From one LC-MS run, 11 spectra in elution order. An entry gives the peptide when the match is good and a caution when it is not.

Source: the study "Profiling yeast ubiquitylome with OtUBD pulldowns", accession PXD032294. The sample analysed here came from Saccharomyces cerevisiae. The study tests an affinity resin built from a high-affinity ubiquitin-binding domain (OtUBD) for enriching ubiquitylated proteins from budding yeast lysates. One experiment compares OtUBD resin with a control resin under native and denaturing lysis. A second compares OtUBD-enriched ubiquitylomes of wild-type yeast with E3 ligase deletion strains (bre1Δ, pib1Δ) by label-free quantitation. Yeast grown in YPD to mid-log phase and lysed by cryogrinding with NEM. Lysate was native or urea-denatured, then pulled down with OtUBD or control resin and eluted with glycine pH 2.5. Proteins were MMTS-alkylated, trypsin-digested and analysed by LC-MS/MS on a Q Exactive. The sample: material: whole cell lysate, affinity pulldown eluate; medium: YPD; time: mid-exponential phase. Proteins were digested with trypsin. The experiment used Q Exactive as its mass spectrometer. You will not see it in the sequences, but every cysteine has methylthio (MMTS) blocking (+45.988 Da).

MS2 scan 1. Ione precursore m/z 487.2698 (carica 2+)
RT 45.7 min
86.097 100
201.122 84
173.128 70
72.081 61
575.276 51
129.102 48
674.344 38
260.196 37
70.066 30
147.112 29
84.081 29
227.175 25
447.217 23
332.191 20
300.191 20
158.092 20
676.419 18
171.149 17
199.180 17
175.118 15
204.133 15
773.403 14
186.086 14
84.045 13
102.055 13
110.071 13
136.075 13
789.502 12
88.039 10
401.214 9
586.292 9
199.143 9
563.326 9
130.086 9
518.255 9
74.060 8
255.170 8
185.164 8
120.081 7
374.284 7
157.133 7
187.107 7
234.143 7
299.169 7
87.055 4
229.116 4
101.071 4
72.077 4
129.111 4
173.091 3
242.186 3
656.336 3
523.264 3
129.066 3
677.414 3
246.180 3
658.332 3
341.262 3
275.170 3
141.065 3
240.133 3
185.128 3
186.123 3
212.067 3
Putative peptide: SLVVGAN[Deamidated]GAGK
Estimated probability: 0.99
Matched peaks: 72.081 [Imm-V] | 84.081 [Imm-K-17] | 86.097 [Imm-L/I] | 101.071 [GA-28 internal] | 129.066 [GA internal] | 129.102 [y1-18] | 130.086 [y1-17] | 147.112 [y1] | 171.149 [VV-28 internal] | 173.128 [a2] | 186.086 [GAG internal] | 186.123 [y2-18] | 187.107 [y2-17] | 199.143 [VV internal] | 201.122 [b2] | 204.133 [y2] | 275.170 [y3] | 300.191 [b3] | 332.191 [y4] | 447.217 [y5] | 518.255 [y6] | 575.276 [y7] | 674.344 [y8]

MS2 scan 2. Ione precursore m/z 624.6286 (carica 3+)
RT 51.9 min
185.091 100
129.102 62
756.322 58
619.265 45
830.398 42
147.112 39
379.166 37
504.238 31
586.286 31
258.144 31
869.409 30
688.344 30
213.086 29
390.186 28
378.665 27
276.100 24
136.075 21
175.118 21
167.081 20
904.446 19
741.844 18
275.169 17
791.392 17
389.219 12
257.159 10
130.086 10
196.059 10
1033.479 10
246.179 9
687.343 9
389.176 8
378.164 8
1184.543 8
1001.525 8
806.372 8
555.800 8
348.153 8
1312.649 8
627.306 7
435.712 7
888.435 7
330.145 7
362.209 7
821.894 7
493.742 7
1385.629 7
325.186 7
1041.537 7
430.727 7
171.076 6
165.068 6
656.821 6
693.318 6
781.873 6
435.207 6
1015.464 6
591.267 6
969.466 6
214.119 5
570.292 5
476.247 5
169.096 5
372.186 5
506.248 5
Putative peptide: DPPSYKDTVLHDN[Deamidated]NQK
Estimated probability: 0.55
Other possibilities: DPPSYKDTVLHDNN[Deamidated]QK (0.40)
Matched peaks, taking the likeliest candidate: 129.102 [y1-18] | 130.086 [y1-17] | 136.075 [Imm-Y] | 147.112 [y1] | 185.091 [a2] | 213.086 [b2] | 257.159 [y2-18] | 258.144 [y2-17] | 275.169 [y2] | 330.145 [PSY-18 internal] | 348.153 [PSY internal] | 372.186 [y3-17] | 378.665 [y6^2] | 435.207 [y7^2] | 476.247 [PSYK internal] | 504.238 [y4] | 586.286 [y15^3] | 619.265 [y5] | 627.306 [b11^2] | 656.821 [y11^2] | 756.322 [y6] | 781.873 [y13^2] | 821.894 [y14-17^2] | 830.398 [y14^2] | 869.409 [y7] | 1184.543 [y10] | 1312.649 [y11]

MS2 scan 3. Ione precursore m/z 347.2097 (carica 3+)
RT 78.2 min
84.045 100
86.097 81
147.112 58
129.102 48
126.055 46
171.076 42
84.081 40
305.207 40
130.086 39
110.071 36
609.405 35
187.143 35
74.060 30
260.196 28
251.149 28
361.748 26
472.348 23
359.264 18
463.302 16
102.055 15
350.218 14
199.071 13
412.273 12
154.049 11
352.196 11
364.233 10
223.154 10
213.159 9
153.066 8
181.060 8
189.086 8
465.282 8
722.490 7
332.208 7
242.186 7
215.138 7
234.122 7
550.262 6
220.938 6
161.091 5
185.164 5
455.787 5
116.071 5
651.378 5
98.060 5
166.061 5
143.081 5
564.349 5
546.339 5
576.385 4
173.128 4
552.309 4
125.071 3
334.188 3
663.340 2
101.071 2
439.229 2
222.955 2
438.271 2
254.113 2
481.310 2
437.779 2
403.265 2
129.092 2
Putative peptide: TSEIHLVIK
Estimated probability: 0.99
Matched peaks: 74.060 [y1^2] | 84.045 [Imm-E-18] | 84.081 [Imm-K-17] | 86.097 [Imm-L/I] | 102.055 [Imm-E] | 110.071 [Imm-H] | 129.102 [y1-18] | 130.086 [y1-17] | 147.112 [y1] | 161.091 [a2] | 171.076 [b2-18] | 185.164 [LV-28 internal] | 189.086 [b2] | 213.159 [LV internal] | 223.154 [IH-28 internal] | 242.186 [y2-18] | 251.149 [IH internal] | 260.196 [y2] | 305.207 [y5^2] | 350.218 [HLV internal] | 359.264 [y3] | 361.748 [y6^2] | 364.233 [IHL internal] | 463.302 [IHLV internal] | 472.348 [y4] | 550.262 [b5-18] | 609.405 [y5] | 663.340 [b6-18] | 722.490 [y6]

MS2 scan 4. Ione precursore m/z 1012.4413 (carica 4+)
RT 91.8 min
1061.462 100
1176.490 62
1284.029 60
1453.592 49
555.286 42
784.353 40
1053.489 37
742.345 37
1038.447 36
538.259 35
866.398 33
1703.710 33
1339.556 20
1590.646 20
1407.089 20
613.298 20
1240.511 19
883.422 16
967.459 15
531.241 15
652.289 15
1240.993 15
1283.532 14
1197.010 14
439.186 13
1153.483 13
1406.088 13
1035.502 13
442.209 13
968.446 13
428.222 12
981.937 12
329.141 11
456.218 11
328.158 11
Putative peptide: LNDNVNDVTSYSSASSSTENAADLHNYN[Deamidated]GFDEHTEAR as its M+1 isotope
Estimated probability: 0.90
Matched peaks: 328.158 [NVN internal] | 329.141 [DNV internal] | 439.186 [b4-18] | 531.241 [y9^2] | 538.259 [b5-18] | 613.298 [y5] | 742.345 [y6] | 866.398 [b8-18] | 967.459 [b9-18] | 1061.462 [y9] | 1176.490 [y10] | 1283.532 [y23^2] | 1284.029 [y23^2+i] | 1339.556 [y11] | 1406.088 [y26^2] | 1453.592 [y12] | 1590.646 [y13] | 1703.710 [y14]

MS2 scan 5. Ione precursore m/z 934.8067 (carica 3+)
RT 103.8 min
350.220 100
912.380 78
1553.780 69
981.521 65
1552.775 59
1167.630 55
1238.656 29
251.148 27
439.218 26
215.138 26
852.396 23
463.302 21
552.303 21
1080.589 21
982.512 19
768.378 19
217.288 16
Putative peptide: VLHIDKQDHYGGEAASVTLSQLYEK as its M+1 isotope
Estimated probability: 0.85
Matched peaks: 215.138 [TL internal] | 251.148 [LH internal] | 350.220 [b3] | 439.218 [y3] | 463.302 [b4] | 552.303 [y4] | 768.378 [y15-17^2] | 852.396 [b16-18^2] | 981.521 [y8] | 1080.589 [y9] | 1167.630 [y10] | 1238.656 [y11] | 1552.775 [y15] | 1553.780 [y15+i]

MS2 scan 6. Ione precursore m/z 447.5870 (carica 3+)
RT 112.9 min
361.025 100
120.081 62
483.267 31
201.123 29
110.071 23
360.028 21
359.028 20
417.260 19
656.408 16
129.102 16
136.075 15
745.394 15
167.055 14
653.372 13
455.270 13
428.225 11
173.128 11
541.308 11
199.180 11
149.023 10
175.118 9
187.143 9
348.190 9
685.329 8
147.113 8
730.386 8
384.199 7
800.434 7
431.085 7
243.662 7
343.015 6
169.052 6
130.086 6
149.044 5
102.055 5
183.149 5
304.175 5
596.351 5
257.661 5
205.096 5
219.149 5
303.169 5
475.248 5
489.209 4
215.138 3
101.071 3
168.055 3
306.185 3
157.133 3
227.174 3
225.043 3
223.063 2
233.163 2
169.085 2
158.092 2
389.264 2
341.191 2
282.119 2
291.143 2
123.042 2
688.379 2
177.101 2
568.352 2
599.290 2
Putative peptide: [Carbamyl]-RPSVIGFLSGHK
Estimated probability: 0.75
Matched peaks: 110.071 [Imm-H] | 120.081 [Imm-F] | 129.102 [y1-18] | 130.086 [y1-17] | 147.113 [y1] | 282.119 [SGH internal] | 341.191 [y3] | 348.190 [FLS internal] | 384.199 [b3] | 428.225 [y4] | 455.270 [a4] | 483.267 [b4] | 541.308 [y5] | 568.352 [a5] | 596.351 [b5] | 653.372 [b6] | 688.379 [y6] | 745.394 [y7] | 800.434 [b7]

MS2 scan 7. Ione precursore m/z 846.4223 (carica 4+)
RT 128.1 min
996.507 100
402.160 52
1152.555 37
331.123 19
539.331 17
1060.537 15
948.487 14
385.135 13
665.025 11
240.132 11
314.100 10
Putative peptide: NSEAIVEQDFEKPPIGSTFTGSSRPISWSSK as its M+1 isotope
Estimated probability: 0.60
Matched peaks: 314.100 [b3-17] | 331.123 [b3] | 385.135 [b4-17] | 402.160 [b4] | 996.507 [y19^2]

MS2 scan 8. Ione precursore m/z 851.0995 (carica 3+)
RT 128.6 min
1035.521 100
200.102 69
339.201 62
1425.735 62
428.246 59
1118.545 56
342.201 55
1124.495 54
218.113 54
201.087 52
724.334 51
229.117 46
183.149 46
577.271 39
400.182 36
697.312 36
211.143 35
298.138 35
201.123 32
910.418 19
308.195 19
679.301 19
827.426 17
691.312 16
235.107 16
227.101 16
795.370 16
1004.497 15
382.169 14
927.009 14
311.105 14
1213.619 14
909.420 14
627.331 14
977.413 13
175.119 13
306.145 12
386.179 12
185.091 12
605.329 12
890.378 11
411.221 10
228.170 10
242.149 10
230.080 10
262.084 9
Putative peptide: YAAWQAKPMAPPLPEAPSSQPLQA as its M+2 isotope
Estimated probability: 0.90
Matched peaks: 200.102 [y2-18] | 201.087 [y2-17] | 218.113 [y2] | 235.107 [b2] | 298.138 [PEA internal] | 306.145 [b3] | 308.195 [PPL internal] | 339.201 [QPL internal] | 386.179 [AWQ internal] | 400.182 [PSSQ internal] | 411.221 [y4-17] | 428.246 [y4] | 605.329 [PPLPEA internal] | 691.312 [b6] | 827.426 [y8] | 1118.545 [b10] | 1425.735 [b13]

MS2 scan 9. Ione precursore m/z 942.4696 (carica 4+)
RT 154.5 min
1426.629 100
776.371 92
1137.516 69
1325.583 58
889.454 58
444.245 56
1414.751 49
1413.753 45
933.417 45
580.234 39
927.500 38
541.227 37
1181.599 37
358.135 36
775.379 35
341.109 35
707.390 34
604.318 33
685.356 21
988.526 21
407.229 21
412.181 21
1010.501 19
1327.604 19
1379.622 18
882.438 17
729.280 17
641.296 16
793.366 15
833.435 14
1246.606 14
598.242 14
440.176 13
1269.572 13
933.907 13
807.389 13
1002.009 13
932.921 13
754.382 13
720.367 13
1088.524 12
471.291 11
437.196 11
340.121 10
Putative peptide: RNDSPAIQEGLLYSELSEEEKIQWDLANQPYK as its M+3 isotope
Estimated probability: 0.60
Matched peaks: 407.229 [y3] | 641.296 [b6] | 720.367 [y6] | 754.382 [b7] | 882.438 [b8] | 1002.009 [b18^2] | 1181.599 [b11]

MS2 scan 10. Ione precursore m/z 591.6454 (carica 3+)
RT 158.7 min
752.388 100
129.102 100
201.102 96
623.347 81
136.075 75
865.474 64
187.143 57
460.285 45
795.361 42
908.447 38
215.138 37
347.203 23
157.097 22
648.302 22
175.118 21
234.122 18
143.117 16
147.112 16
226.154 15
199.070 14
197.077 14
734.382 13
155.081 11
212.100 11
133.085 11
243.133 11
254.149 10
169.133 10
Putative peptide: KFN[Deamidated]EQFLIEYLTAR
Estimated probability: 0.80
Other possibilities: KFNEQ[Deamidated]FLIEYLTAR (0.15)
Matched peaks, taking the likeliest candidate: 136.075 [Imm-Y] | 175.118 [y1] | 187.143 [LT-28 internal] | 215.138 [LT internal] | 243.133 [IE internal] | 347.203 [y3] | 460.285 [y4] | 623.347 [y5] | 648.302 [b5] | 734.382 [y6-18] | 752.388 [y6] | 795.361 [b6] | 865.474 [y7] | 908.447 [b7]

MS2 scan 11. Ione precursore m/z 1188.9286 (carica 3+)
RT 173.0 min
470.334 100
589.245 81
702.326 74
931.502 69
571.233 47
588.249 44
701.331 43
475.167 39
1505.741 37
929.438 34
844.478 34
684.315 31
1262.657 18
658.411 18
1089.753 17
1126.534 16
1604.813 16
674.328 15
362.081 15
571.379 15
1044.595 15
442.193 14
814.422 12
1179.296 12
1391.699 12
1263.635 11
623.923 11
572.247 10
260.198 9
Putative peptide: TAEESAIPCDLILLDGSAIVNEAM[Oxidation]LSGESTPLLK as its M+2 isotope
Estimated probability: 0.90
Matched peaks: 260.198 [y2] | 362.081 [PCD internal] | 470.334 [y4] | 475.167 [IPCD internal] | 571.233 [b6-18] | 571.379 [y5] | 588.249 [PCDLI internal] | 589.245 [b6] | 658.411 [y6] | 674.328 [a7] | 684.315 [b7-18] | 701.331 [PCDLIL internal] | 702.326 [b7] | 844.478 [y8] | 931.502 [y9] | 1044.595 [y10] | 1262.657 [y12] | 1391.699 [y13] | 1505.741 [y14] | 1604.813 [y15]